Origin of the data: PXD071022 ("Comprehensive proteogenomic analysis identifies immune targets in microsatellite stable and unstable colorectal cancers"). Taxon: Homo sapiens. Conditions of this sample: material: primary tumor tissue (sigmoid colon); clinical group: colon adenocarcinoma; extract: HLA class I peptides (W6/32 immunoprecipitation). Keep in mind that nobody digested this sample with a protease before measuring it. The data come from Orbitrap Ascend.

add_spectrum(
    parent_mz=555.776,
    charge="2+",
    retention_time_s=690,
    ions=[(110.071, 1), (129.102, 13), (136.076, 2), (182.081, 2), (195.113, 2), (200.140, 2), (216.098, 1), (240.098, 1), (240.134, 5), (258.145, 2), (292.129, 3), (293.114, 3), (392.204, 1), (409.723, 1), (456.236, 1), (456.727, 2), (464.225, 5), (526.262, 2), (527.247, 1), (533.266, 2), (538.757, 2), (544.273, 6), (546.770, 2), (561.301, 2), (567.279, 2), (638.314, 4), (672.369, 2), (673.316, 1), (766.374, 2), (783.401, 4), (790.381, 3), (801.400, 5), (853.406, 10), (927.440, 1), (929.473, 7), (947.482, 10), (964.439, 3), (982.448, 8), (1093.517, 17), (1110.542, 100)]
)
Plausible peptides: {"KESQAKEQY": 0.99}
Modifications: none | Chemical formula: C47H75N13O18 | Calculated mass: 1109.5353 Da | Intensity explained: 71% | Bond coverage: 7 of 8 | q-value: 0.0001 | Measured neutral mass: 1109.537 Da
Fragment ions: {"136.076": "Y immonium", "182.081": "y1", "240.134": "b2-18", "258.145": "b2", "292.129": "y2-18", "293.114": "y2-17", "392.204": "b7-18^2+", "456.236": "b8-18^2+", "456.727": "b8-17^2+", "526.262": "b5-18", "527.247": "b5-17", "544.273": "b5", "546.770": "precursor-18^2+", "567.279": "y4", "638.314": "y5", "672.369": "b6", "766.374": "y6", "783.401": "b7-18", "853.406": "y7", "929.473": "b8", "964.439": "y8-18", "982.448": "y8", "1110.542": "precursor"}